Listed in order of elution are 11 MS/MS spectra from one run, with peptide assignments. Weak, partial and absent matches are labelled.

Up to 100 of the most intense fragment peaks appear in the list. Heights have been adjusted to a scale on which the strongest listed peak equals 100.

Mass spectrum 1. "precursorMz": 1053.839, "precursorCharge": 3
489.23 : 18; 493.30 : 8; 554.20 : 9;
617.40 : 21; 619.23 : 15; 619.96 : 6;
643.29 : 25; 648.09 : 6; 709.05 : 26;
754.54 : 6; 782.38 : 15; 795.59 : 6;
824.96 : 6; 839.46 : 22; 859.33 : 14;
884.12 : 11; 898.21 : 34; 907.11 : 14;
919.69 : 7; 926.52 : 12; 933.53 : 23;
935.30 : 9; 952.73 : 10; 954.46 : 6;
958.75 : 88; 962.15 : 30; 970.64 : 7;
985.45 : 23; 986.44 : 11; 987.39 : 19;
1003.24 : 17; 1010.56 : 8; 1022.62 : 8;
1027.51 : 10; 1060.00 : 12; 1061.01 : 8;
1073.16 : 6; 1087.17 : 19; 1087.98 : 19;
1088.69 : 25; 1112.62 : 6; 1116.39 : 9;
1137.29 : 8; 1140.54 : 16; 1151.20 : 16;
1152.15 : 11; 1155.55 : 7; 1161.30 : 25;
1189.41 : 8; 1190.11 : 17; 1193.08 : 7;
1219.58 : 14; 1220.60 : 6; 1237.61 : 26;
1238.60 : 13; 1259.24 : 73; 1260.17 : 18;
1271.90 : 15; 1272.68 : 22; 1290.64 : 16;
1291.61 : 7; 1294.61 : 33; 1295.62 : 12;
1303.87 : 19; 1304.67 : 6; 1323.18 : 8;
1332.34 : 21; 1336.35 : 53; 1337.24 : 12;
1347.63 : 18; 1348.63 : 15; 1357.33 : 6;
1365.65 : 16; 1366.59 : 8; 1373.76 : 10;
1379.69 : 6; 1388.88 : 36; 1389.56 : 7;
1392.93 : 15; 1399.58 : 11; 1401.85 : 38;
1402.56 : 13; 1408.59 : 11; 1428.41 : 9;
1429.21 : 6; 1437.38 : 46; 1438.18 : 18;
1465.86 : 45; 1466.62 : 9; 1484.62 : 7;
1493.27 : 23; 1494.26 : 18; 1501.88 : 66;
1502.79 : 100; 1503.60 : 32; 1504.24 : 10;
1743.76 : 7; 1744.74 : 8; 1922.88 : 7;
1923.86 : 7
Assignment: (tmt)-GPP(ox)GPMGPP(ox)GLAGPP(ox)GESGREGAP(ox)GAEGSP(ox)GR - leaning, 70%
Ion assignments:
- y5, 489.23
- y9, 859.33
- y11, 987.39
- y12, 1116.39
- y13, 1272.68
- y15^2, 709.05
- y22^2, 1027.51
- y24^2, 1112.62
- y25^2, 1161.30
- y26^2, 1189.41
- y28^2, 1303.87
- y29^2, 1332.34
- y30^2, 1388.88
- y31^2, 1437.38
- y31^3, 958.75
- b4, 554.20
- b6, 782.38
- b7, 839.46
- b11, 1219.58
- b12, 1290.64
- b13, 1347.63
- b17, 1743.76
- b20^2, 1022.62
- b21^2, 1087.17
- b23^2, 1151.20
- b26^2, 1271.90
- b27^2, 1336.35
- b29^2, 1408.59
- b31^2, 1493.27
- y21-18, 1922.88
- y21-18^2, 962.15
- y28-18^2, 1294.61
- y29-18^2, 1323.18
- y30-18^2, 1379.69
- y19^2 or b18-18^2, 907.11
- y20-18^2 or y30^3, 926.52
- y20^2 or b19-18^2, 935.30
- b11 13C, 1220.60
- b12 13C, 1291.61
- b13 13C, 1348.63
- b17 13C, 1744.74

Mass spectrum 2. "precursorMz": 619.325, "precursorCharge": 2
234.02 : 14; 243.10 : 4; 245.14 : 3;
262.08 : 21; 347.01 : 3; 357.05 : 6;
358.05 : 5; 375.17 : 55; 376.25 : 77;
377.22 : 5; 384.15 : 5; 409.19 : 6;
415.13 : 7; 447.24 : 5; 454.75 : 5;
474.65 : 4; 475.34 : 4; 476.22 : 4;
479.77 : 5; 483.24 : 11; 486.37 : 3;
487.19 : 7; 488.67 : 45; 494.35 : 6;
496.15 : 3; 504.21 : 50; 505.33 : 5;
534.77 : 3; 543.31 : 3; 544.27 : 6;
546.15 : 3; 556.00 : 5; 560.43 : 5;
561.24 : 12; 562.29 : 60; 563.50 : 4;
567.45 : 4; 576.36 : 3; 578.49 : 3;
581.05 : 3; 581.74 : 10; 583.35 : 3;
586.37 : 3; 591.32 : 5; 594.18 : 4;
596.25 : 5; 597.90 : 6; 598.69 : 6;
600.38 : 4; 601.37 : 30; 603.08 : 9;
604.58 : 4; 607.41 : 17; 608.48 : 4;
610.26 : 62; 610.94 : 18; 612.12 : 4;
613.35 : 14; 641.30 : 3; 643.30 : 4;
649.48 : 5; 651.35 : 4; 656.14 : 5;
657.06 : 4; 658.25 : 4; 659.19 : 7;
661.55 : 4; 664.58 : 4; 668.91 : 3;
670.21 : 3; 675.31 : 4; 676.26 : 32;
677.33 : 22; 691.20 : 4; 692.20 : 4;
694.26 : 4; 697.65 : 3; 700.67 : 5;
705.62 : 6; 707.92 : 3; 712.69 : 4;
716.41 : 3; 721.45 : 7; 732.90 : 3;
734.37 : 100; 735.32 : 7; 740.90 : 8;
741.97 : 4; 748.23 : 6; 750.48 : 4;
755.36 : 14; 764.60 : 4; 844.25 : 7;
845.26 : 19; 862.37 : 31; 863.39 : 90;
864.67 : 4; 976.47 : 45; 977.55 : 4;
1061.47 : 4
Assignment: NFLEGDWK(tmt) - confident, 99%
Ion assignments:
- y1, 376.25
- y2, 562.29
- y3, 677.33
- y4, 734.37
- y5, 863.39
- y6, 976.47
- y6^2, 488.67
- b2, 262.08
- b3, 375.17
- b4, 504.21
- b5, 561.24
- b6, 676.26
- b7, 862.37
- y4-18, 716.41
- b2-17, 245.14
- b4-17, 487.19
- b5-18, 543.31
- b6-18, 658.25
- b6-17, 659.19
- b7-17, 845.26
- a2, 234.02
- p-18^2, 610.26
- y1 13C, 377.22
- b4 13C, 505.33
- y4 13C, 735.32
- y6 13C, 977.55

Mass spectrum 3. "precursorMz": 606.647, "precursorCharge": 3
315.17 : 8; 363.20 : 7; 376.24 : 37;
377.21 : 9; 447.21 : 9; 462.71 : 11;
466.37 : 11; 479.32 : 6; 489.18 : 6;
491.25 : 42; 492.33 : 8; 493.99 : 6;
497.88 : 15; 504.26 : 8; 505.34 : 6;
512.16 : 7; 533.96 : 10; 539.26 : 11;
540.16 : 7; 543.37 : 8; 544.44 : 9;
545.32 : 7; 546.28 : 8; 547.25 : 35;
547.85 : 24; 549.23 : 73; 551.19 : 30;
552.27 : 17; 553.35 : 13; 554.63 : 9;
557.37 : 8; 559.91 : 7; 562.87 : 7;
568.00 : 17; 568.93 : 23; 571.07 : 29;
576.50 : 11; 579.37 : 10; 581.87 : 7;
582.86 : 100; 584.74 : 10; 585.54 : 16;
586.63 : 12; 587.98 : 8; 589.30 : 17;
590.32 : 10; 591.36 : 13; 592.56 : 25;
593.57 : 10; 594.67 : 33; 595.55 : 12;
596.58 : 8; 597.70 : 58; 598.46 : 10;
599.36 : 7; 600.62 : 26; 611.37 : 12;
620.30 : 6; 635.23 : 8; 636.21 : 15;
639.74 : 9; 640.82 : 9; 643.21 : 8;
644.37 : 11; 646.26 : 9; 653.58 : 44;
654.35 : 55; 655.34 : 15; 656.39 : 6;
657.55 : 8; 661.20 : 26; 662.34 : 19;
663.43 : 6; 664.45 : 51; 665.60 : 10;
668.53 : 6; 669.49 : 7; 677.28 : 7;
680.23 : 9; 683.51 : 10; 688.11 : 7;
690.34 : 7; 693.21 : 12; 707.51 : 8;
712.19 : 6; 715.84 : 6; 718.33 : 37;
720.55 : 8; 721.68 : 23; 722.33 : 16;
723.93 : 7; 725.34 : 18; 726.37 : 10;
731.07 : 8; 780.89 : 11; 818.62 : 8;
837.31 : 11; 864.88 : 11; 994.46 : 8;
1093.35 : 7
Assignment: LHEWEDALVAYDK(tmt) - tentative, 60%
Ion assignments:
- y1, 376.24
- y2, 491.25
- y3, 654.35
- y4, 725.34
- b8, 994.46
- b8^2, 497.88
- b9, 1093.35
- b9^2, 547.25
- b10^2, 582.86
- b11^2, 664.45
- b5-18, 677.28
- y1 13C, 377.21
- y2 13C, 492.33
- y3 13C, 655.34
- y4 13C, 726.37

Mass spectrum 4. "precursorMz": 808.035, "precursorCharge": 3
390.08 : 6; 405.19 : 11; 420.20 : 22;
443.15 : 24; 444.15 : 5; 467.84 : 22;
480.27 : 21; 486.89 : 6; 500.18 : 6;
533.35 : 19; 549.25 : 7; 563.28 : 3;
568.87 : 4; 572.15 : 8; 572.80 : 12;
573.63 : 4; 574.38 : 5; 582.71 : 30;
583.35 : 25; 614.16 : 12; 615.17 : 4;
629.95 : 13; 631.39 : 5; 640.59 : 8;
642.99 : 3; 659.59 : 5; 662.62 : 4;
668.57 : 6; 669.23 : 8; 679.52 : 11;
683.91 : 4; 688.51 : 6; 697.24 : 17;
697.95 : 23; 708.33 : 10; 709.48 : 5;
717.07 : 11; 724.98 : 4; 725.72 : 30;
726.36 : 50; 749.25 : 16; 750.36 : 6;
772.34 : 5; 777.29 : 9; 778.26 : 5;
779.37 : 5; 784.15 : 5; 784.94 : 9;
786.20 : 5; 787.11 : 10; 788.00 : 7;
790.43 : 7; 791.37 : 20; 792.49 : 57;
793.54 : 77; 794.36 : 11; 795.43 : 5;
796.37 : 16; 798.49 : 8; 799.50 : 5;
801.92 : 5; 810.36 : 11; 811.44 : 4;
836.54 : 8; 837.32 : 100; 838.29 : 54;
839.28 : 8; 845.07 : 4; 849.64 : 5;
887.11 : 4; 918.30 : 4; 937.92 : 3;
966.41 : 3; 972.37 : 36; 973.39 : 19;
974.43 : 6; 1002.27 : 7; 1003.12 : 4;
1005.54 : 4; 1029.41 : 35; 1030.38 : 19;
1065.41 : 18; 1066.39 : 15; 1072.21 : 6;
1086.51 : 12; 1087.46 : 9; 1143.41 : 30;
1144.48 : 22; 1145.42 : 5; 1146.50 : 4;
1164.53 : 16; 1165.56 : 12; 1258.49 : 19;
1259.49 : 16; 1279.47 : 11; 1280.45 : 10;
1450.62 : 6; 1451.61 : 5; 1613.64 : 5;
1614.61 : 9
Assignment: (tmt)-SYPMEPMVN(deam)GGGYPYESASR - confident, 98%
Ion assignments:
- y4, 420.20
- y7^2, 405.19
- y8, 972.37
- y9, 1029.41
- y10, 1086.51
- y11, 1143.41
- y11^2, 572.15
- y12, 1258.49
- y12^2, 629.95
- y13^2, 679.52
- y15^2, 793.54
- b2, 480.27
- b4, 708.33
- b5, 837.32
- b6^2, 467.84
- b7, 1065.41
- b7^2, 533.35
- b8, 1164.53
- b9, 1279.47
- b10^2, 669.23
- b11^2, 697.24
- b12, 1450.62
- b12^2, 725.72
- b13, 1613.64
- y7-18, 791.37
- b4 13C, 709.48
- b5 13C, 838.29
- y8 13C, 973.39
- y9 13C, 1030.38
- b7 13C, 1066.39
- y10 13C, 1087.46
- y11 13C, 1144.48
- b8 13C, 1165.56
- y12 13C, 1259.49
- b9 13C, 1280.45
- b12 13C, 1451.61

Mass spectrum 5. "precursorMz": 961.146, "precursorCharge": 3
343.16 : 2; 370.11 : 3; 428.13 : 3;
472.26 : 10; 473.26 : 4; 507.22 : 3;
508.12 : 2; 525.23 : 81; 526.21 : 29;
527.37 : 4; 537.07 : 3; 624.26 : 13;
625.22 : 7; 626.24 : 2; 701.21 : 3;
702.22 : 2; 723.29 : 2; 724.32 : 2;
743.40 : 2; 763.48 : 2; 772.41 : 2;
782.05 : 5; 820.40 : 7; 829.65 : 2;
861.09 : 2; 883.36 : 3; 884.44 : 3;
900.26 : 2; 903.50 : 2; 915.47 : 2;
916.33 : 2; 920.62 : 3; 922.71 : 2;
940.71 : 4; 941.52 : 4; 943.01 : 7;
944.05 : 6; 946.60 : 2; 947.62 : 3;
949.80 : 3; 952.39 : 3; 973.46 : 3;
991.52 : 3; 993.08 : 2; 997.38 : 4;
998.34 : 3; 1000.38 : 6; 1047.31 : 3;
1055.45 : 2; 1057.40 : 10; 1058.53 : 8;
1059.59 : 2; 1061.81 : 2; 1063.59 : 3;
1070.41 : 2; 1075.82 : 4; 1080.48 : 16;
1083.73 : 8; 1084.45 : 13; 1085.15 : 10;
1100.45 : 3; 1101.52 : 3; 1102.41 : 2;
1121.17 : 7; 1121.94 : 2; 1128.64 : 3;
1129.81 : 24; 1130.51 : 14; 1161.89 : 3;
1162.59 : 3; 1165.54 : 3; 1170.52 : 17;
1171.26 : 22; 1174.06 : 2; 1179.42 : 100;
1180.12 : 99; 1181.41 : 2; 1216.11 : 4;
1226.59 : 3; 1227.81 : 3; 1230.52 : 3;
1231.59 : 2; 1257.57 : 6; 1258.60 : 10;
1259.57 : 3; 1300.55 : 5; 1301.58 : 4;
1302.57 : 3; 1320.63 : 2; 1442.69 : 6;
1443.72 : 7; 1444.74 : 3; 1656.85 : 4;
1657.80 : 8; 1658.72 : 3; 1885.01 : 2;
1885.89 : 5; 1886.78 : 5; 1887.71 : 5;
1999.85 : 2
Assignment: (tmt)-IEPSSSQVAEGQTLDLNC(cam)VVPGQSH - confident, 99%
Ion assignments:
- y4, 428.13
- y5, 525.23
- y6, 624.26
- y8, 883.36
- y9, 997.38
- b2, 472.26
- b5, 743.40
- b8, 1057.40
- b9, 1128.64
- b10, 1257.57
- b12, 1442.69
- b13^2, 772.41
- b14, 1656.85
- b16, 1885.01
- b16^2, 943.01
- b18^2, 1080.48
- b19^2, 1129.81
- b20^2, 1179.42
- b21^2, 1227.81
- y5-18, 507.22
- b7-17, 941.52
- b20-18^2 or b20-17^2, 1170.52
- b2 13C, 473.26
- y5 13C, 526.21
- y6 13C, 625.22
- y9 13C, 998.34
- b8 13C, 1058.53

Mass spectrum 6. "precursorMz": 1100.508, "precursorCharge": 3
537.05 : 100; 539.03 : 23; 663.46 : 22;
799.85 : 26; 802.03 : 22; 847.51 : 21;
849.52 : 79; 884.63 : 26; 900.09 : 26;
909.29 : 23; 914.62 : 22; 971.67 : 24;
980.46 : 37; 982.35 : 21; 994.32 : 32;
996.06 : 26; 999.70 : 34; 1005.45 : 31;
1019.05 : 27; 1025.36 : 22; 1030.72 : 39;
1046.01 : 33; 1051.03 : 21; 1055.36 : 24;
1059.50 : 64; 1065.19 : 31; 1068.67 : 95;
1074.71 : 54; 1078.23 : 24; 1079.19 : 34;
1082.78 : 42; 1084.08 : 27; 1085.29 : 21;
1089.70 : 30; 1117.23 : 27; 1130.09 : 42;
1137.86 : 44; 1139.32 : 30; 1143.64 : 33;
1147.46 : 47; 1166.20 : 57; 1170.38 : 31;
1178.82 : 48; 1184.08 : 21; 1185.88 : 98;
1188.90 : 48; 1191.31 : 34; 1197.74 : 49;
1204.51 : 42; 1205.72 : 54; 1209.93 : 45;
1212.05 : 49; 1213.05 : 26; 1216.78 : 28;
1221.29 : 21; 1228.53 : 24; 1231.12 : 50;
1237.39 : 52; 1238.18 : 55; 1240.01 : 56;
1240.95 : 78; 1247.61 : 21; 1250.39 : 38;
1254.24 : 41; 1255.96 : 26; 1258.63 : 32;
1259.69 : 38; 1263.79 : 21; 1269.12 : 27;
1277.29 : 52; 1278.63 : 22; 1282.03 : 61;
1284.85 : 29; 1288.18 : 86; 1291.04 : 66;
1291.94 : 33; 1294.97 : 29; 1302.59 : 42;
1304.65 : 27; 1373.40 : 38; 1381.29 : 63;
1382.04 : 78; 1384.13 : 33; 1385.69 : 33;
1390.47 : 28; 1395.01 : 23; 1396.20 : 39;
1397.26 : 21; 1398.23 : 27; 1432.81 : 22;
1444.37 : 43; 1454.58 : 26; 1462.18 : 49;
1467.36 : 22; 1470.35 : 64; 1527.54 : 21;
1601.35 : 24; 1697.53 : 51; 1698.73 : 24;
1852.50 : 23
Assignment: (tmt)-TTPQYM(ox)ENMEQVFEQC(cam)QQFEEK(tmt) as its M+1 isotope - doubtful, 35% or (tmt)-TTPQYMENM(ox)EQVFEQC(cam)QQFEEK(tmt) as its M+1 isotope - doubtful, 15% or (tmt)-TTP(ox)QYMENMEQVFEQC(cam)QQFEEK(tmt) as its M+1 isotope - doubtful, 5%
Ion assignments (best match):
- y5, 909.29
- y8^2, 663.46
- y9, 1454.58
- y10, 1601.35
- y12^2, 914.62
- y16^2, 1166.20
- y17^2, 1240.01
- y19^2, 1385.69
- b10, 1470.35
- b11^2, 799.85
- b12, 1697.53
- b12^2, 849.52
- b18^2, 1259.69
- b21^2, 1462.18
- b7-18, 1078.23

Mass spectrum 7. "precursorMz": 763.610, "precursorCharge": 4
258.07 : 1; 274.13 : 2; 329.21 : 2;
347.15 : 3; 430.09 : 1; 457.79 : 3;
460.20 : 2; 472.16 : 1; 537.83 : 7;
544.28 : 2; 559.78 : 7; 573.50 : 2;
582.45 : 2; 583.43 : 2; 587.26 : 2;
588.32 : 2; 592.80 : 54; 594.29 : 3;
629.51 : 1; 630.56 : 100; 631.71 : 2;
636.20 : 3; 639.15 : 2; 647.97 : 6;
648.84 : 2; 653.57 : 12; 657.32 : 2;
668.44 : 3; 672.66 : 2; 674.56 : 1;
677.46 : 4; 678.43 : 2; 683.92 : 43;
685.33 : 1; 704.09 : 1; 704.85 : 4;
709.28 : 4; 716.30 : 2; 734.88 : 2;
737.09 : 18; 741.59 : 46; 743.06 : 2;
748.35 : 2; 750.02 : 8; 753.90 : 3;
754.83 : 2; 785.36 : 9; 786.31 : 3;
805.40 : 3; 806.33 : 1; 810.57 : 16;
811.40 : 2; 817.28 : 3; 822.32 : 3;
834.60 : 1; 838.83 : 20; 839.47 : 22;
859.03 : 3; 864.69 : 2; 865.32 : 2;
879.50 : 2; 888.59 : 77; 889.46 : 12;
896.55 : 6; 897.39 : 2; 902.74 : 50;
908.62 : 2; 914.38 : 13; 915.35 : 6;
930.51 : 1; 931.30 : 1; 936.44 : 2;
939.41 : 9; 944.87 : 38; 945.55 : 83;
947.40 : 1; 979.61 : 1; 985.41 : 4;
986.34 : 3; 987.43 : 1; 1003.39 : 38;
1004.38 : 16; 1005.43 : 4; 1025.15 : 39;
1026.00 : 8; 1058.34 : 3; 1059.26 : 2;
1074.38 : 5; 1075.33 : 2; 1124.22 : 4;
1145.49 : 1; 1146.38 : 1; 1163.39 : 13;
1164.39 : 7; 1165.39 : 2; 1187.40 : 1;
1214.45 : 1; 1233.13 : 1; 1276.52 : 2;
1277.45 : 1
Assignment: (tmt)-APDAGGC(cam)LHADPDLGVLC(cam)PTGC(cam)QLQEA - fairly confident, 90%
Ion assignments:
- y3, 347.15
- y5, 588.32
- y7, 805.40
- y9, 1003.39
- y10, 1163.39
- b11^2, 647.97
- b13^2, 753.90
- b14^2, 810.57
- b15^2, 838.83
- b16^2, 888.59
- b17^2, 944.87
- b18^2, 1025.15
- b20^2, 1124.22
- y3-18, 329.21
- y9-18, 985.41
- y7 13C, 806.33
- y9 13C, 1004.38
- y10 13C, 1164.39

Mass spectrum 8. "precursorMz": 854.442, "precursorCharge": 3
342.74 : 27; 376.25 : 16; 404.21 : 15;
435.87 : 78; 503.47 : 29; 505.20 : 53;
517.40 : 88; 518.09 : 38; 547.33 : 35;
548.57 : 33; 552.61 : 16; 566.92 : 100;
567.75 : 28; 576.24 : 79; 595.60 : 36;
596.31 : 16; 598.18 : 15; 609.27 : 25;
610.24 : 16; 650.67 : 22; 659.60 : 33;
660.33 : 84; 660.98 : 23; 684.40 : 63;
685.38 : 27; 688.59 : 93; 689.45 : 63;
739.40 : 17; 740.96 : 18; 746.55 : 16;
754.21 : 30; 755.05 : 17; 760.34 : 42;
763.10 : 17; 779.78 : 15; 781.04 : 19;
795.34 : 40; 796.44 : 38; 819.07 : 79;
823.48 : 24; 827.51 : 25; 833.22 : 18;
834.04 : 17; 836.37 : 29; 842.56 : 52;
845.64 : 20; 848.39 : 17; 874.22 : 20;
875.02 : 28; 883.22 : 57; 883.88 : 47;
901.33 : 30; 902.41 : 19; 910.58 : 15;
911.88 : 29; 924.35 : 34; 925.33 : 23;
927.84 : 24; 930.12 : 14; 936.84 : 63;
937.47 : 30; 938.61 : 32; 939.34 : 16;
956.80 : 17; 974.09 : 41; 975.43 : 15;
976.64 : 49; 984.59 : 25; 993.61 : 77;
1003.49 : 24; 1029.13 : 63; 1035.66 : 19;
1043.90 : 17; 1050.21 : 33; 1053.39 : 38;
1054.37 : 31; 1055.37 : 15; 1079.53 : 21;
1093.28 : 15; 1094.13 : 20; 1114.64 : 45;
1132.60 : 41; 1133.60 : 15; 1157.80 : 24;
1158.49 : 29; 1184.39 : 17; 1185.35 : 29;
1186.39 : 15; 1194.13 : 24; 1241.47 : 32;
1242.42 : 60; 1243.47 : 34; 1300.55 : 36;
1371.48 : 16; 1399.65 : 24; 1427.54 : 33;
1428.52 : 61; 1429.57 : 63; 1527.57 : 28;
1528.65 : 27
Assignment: (tmt)-VQEQLSSLWEENQ(deam)ALATQTR - tentative, 55% or (tmt)-VQEQLSSLWEEN(deam)QALATQTR - tentative, 45%
Ion assignments (best match):
- y3, 404.21
- y4, 505.20
- y5, 576.24
- y7, 760.34
- y9, 1003.49
- y10, 1132.60
- y10^2, 566.92
- y13^2, 781.04
- y16^2, 924.35
- y18^2, 1053.39
- b5, 827.51
- b8, 1114.64
- b9, 1300.55
- b10, 1429.57
- b11^2, 779.78
- b13^2, 901.33
- b14^2, 936.84
- b15^2, 993.61
- b16^2, 1029.13
- b17^2, 1079.53
- b19^2, 1194.13
- b15-18^2 or b7-17, 984.59
- p-18^3, 848.39
- y10 13C, 1133.60

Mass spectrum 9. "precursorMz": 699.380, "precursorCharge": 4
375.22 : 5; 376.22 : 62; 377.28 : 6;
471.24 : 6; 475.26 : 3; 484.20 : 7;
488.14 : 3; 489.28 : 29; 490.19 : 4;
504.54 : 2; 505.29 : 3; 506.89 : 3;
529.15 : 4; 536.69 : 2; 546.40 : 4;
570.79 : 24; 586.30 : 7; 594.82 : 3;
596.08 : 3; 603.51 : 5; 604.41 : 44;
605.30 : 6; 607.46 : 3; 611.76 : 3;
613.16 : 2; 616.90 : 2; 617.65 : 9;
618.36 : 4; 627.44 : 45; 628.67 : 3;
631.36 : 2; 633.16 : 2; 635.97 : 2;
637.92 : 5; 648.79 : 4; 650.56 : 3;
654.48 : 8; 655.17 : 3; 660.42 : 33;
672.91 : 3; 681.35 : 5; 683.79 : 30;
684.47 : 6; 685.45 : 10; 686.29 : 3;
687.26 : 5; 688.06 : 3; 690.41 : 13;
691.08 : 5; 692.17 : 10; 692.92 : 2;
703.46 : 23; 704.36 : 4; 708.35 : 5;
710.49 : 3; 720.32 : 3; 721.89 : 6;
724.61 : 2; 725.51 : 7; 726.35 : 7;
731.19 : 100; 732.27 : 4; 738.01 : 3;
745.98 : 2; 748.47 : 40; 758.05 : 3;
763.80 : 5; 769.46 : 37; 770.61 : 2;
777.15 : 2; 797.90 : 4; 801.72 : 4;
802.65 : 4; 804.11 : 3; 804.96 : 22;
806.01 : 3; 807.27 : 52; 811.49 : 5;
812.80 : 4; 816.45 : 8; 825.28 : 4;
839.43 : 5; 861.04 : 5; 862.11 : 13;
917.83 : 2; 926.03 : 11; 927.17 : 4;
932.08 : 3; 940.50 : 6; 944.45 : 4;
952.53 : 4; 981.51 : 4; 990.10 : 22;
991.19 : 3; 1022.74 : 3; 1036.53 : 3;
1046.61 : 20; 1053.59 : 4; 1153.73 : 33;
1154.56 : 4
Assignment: (tmt)-N(deam)GGHETDAQILELNQQLVDLK(tmt) - fairly confident, 90%
Ion assignments:
- y1, 376.22
- y2, 489.28
- y3, 604.41
- y4, 703.46
- y5, 816.45
- b9^2, 570.79
- b10^2, 627.44
- b11^2, 683.79
- b12^2, 748.47
- b13^2, 804.96
- b14^2, 862.11
- b15^2, 926.03
- b16^2, 990.10
- b17^2, 1046.61
- b19^2, 1153.73
- y4-18, 685.45
- y1 13C, 377.28
- y2 13C, 490.19
- y3 13C, 605.30
- y4-18 13C, 686.29
- y4 13C, 704.36

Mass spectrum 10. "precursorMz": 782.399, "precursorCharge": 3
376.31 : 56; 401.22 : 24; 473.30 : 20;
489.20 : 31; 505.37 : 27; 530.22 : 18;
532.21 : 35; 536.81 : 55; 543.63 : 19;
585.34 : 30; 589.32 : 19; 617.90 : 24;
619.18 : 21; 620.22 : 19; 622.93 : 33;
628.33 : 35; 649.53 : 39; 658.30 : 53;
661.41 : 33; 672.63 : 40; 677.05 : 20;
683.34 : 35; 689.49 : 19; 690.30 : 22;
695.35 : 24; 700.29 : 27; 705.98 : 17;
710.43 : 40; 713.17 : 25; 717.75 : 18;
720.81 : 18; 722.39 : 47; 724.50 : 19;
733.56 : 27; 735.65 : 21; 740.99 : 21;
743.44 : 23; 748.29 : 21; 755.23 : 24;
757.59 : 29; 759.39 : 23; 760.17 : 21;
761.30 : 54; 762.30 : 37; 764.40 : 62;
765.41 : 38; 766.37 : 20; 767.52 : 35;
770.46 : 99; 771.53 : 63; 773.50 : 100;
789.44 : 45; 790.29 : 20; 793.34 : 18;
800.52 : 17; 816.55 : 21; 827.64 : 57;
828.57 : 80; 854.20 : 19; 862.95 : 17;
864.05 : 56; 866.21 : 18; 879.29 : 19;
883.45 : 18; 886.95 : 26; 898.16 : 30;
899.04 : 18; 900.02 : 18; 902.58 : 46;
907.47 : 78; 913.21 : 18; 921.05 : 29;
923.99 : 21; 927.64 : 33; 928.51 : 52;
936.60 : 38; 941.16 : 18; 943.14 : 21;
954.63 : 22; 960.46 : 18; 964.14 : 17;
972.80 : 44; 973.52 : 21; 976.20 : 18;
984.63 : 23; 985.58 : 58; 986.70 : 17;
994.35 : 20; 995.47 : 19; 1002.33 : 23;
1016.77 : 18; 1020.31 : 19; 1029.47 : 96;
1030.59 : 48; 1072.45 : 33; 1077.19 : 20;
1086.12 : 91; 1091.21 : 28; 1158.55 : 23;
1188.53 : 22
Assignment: (tmt)-LDVGSEGNADGAQIQEMLLR - fairly confident, 90%
Ion assignments:
- y3, 401.22
- y4, 532.21
- y5, 661.41
- y6, 789.44
- y7, 902.58
- y10, 1158.55
- y19^2, 1002.33
- b9, 1072.45
- b11^2, 622.93
- b12^2, 658.30
- b13^2, 722.39
- b16^2, 907.47
- b18^2, 1029.47
- b19^2, 1086.12
- y6 13C, 790.29

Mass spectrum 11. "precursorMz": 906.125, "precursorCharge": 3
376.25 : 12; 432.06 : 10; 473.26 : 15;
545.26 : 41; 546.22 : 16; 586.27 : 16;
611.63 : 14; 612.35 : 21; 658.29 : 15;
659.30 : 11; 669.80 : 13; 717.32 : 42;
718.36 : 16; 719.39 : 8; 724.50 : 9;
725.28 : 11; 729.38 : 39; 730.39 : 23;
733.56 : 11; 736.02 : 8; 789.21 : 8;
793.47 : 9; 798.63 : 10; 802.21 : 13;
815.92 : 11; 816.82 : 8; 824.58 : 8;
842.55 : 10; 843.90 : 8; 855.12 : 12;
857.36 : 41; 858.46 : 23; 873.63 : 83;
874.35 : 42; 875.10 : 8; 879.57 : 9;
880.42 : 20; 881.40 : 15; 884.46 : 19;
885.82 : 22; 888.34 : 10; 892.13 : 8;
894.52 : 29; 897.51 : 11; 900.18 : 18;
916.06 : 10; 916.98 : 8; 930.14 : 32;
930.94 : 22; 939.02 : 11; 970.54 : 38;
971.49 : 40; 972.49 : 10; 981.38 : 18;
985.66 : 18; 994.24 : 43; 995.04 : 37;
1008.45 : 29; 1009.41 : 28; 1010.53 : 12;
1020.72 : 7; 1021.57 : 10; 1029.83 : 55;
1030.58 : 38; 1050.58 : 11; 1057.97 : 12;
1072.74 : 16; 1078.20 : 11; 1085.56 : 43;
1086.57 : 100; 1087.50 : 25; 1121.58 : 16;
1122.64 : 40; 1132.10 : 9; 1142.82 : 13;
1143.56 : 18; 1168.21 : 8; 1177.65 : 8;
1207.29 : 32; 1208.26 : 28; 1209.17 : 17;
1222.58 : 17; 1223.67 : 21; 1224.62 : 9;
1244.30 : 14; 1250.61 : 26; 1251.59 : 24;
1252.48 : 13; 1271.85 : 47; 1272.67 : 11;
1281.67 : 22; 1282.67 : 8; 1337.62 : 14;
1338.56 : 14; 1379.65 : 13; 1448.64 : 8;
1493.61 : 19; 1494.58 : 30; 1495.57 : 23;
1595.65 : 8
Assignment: (tmt)-NELMYQLEQ(deam)DHDLQAILQER - leaning, 65% or (tmt)-NELMYQLEQDHDLQ(deam)AILQER - doubtful, 15%
Ion assignments (best match):
- y3, 432.06
- y4, 545.26
- y5, 658.29
- y6, 729.38
- y7, 857.36
- y8, 970.54
- y9, 1085.56
- y10, 1222.58
- y11, 1337.62
- y11^2, 669.80
- y13, 1595.65
- y13^2, 798.63
- y14^2, 855.12
- y18^2, 1122.64
- b2, 473.26
- b3, 586.27
- b4, 717.32
- b5, 880.42
- b6, 1008.45
- b7, 1121.58
- b8, 1250.61
- b9, 1379.65
- b10, 1494.58
- b12^2, 873.63
- b13^2, 930.14
- b14^2, 994.24
- b15^2, 1029.83
- b16^2, 1086.57
- b17^2, 1143.56
- b18^2, 1207.29
- b19^2, 1271.85
- y12-18, 1448.64
- y13-18^2, 789.21
- p-18^3, 900.18
- y4 13C, 546.22
- b4 13C, 718.36
- y6 13C, 730.39
- y7 13C, 858.46
- b8 13C, 1251.59
- y11 13C, 1338.56
- b10 13C, 1495.57

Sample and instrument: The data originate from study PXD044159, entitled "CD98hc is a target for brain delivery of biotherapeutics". The sample comes from Homo sapiens. For digestion, trypsin was used. The mass spectrometer used was Orbitrap Fusion, with CID as the fragmentation method. Expect fragment mass errors of up to 0.5 m/z.